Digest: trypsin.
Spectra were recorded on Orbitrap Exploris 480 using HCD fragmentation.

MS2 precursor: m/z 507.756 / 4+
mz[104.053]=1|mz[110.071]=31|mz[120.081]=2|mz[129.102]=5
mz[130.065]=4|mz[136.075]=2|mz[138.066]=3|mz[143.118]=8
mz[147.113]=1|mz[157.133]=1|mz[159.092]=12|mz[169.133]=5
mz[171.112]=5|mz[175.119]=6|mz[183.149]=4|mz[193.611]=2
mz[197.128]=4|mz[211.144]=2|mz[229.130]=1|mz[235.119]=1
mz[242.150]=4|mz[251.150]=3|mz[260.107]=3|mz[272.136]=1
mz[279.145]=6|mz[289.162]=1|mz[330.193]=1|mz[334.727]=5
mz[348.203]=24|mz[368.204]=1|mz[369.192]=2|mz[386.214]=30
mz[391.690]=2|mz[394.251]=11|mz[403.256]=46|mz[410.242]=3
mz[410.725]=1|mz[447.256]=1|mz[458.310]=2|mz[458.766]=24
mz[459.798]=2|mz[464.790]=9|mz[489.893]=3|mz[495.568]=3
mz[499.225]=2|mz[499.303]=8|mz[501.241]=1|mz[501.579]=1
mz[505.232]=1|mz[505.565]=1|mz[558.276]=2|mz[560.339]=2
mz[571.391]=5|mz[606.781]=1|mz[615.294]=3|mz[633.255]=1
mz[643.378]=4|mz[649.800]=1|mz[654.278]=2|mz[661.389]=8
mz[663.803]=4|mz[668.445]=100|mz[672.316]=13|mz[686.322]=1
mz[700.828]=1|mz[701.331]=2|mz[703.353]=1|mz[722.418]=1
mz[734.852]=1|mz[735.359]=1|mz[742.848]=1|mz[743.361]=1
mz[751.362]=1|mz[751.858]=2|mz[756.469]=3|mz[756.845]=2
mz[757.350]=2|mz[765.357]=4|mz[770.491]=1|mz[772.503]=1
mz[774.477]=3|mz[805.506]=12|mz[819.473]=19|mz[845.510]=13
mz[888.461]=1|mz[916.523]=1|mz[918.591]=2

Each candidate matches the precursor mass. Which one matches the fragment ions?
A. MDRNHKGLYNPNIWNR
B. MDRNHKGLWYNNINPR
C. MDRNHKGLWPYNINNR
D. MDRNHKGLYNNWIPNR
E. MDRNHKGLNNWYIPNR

Option D.

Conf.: high
Annotation:
ion	m/z
immonium M	104.053
immonium H	110.071
immonium Y	136.075
immonium W	159.092
y1	175.119
y3^2	193.611
y2-NH3	272.136
y2	289.162
y3-H2O	368.204
y3-NH3	369.192
y3	386.214
b6^2	391.690
y4	499.303
b9^2	558.276
b10-NH3^2	606.781
b10^2	615.294
b5	654.278
b11-NH3^2	663.803
b11^2	672.316
b12-NH3^2	756.845
b12-NH3^2 isotope	757.350
b12^2	765.357